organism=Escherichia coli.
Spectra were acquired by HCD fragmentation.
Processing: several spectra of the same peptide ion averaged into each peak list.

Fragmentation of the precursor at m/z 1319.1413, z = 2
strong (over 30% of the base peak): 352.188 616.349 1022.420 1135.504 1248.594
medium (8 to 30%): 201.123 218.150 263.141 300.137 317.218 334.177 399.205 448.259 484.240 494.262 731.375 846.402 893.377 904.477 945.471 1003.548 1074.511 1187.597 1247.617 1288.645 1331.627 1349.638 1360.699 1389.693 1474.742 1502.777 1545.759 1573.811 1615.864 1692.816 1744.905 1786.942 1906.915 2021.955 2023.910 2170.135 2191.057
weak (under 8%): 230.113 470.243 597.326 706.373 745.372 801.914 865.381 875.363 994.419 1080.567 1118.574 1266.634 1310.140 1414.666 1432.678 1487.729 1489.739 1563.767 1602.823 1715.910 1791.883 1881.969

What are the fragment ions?
616.349 y6, 1248.594 b11, 1022.420 b9, 1135.504 b10, 1389.693 y13, 731.375 y7, 317.218 y3, 1502.777 y14, 218.150 y2, 1288.645 y12, 1615.864 y15, 1074.511 y10, 893.377 b8, 201.123 y2-NH3, 448.259 y4, 1349.638 b12, 1692.816 b15, 846.402 y8, 945.471 y9, 1187.597 y11, 1331.627 b12-H2O, 1744.905 y16, 300.137 int PAM, 399.205 int PAMV, 1906.915 b17, 1545.759 b14-H2O, 1310.140 p-H2O++, 1881.969 y17, 1791.883 b16, 875.363 b8-H2O, 1432.678 b13-H2O, 865.381 a8, 230.113 b3, 470.243 int PAMVA, 994.419 a9, 1563.767 b14

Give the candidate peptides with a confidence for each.
#1 SAAYDFTHELLTTLEVDDPAMVAK (very strong, 99%)

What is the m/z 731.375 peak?
Ion y7 is the peak at m/z 731.375: the last 7 residues (DPAMVAK), charge 1+.

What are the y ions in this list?
y2, y3, y4, y6, y7, y8, y9, y10, y11, y12, y13, y14, y15, y16 and y17.

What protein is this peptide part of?
HTH-type transcriptional regulator YjdC (yjdC, P0ACU7), residues 123 to 146.

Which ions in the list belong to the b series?
b3, b8, b9, b10, b11, b12, b14, b15, b16 and b17.